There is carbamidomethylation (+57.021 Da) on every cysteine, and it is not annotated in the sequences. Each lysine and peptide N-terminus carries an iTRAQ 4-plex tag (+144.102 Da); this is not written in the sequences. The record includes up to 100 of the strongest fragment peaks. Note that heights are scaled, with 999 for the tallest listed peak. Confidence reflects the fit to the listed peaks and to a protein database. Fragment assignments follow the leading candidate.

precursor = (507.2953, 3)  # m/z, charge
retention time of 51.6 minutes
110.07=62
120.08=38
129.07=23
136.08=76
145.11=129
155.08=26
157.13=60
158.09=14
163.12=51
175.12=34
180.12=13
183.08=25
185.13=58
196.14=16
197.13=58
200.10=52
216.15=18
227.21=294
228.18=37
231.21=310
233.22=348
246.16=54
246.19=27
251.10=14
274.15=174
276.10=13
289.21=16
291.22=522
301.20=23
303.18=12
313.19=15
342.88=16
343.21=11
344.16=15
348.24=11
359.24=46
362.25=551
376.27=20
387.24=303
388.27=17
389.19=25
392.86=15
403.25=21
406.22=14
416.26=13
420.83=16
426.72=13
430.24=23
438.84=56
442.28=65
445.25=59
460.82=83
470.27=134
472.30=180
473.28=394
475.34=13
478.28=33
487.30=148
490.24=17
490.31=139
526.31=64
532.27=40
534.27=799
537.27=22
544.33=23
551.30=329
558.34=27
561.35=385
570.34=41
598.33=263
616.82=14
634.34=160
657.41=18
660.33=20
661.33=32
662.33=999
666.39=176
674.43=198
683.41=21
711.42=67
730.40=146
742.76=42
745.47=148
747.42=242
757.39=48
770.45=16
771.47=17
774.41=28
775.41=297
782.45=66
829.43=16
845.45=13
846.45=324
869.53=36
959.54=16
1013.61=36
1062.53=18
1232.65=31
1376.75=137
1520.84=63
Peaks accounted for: y1 at 291.22, y2 at 362.25, y3 at 490.31, y4 at 561.35, y5 at 674.43, y6 at 745.47, b1 at 274.15, b2 at 387.24, b3 at 534.27, b4 at 662.33, b5 at 775.41, b6 at 846.45, b7 at 959.54, y3-H2O at 472.30, y3-NH3 at 473.28, y4-NH3 at 544.33, y5-NH3 at 657.41, b3-CH4SO at 470.27, b4-CH4SO at 598.33, b5-CH4SO at 711.42, b6-CH4SO at 782.45, b6-NH3 at 829.43, a1 at 246.16, a2 at 359.24, a4 at 634.34, a5 at 747.42, IA-CO internal at 157.13, IA internal at 185.13, AQ internal at 200.10, M[Oxidation]Q internal at 276.10, QIA internal at 313.19, IM[Oxidation]Q internal at 389.19, cleaved tag at 145.11
Interpretation: EIM[Oxidation]QIALAQAK [0.99]
Mods: oxidation on M3
Elemental formula: C61[13C]6H118N16[15N]2O19S
Monoisotopic mass: 1518.8683 Da
Precursor mass error: -2.8 ppm
Share of listed intensity explained: 65%
Bonds covered: 10 of 10

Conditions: Derived from Neisseria gonorrhoeae. Sample conditions: material: cells; medium: GC agar; time: 20 h growth; extract: whole-cell lysate, tryptic peptides; itraq channels: reference strain ATCC 49226 (114) and three cephalosporin-resistant clinical isolates (115, 116, 117). Protein digestion was performed with trypsin. Instrument = Q Exactive.